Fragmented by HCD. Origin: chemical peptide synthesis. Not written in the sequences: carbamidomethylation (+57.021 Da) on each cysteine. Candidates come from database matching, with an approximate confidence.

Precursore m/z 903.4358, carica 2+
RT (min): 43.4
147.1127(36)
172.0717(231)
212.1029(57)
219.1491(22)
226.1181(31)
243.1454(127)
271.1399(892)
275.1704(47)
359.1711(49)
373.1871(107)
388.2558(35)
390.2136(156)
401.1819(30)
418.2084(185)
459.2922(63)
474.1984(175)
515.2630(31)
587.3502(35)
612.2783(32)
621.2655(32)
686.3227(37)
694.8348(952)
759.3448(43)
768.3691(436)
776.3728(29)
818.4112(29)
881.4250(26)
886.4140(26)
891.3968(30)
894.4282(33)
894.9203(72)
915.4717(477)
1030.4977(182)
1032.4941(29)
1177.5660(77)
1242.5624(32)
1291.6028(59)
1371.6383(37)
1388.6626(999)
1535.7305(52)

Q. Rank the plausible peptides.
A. GNVFPNFDPCAQALQK (prob. 99%)

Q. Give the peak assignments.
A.
147.11 y(1)
172.07 b(2)
212.10 int(PN)
243.15 a(3)
271.14 b(3)
275.17 y(2)
359.17 int(FPN)
388.26 y(3)
390.21 a(4)
401.18 b(4)-NH3
418.21 b(4)
459.29 y(4)
474.20 int(PNFD)
515.26 b(5)
587.35 y(5)
612.28 b(6)-NH3
686.32 y(12)-NH3²⁺
694.83 y(12)²⁺
759.34 b(7)-NH3
768.37 y(13)²⁺
776.37 b(7)
818.41 y(7)
891.40 b(8)
894.43 precursor-H2O²⁺
894.92 precursor-NH3²⁺
915.47 y(8)
1030.50 y(9)
1177.57 y(10)
1291.60 y(11)
1371.64 y(12)-NH3
1388.66 y(12)
1535.73 y(13)

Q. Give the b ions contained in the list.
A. b2, b3, b4, b5, b7 and b8.

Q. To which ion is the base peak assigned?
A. What appears at m/z 1388.6626 is y(12), namely the last 12 residues (PNFDPCAQALQK), charge 1+.

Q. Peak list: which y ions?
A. y1, y2, y3, y4, y5, y7, y8, y9, y10, y11, y12 and y13.

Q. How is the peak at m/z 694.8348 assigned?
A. Peak m/z 694.8348 -> y(12)²⁺: the last 12 residues (PNFDPCAQALQK), charge 2+.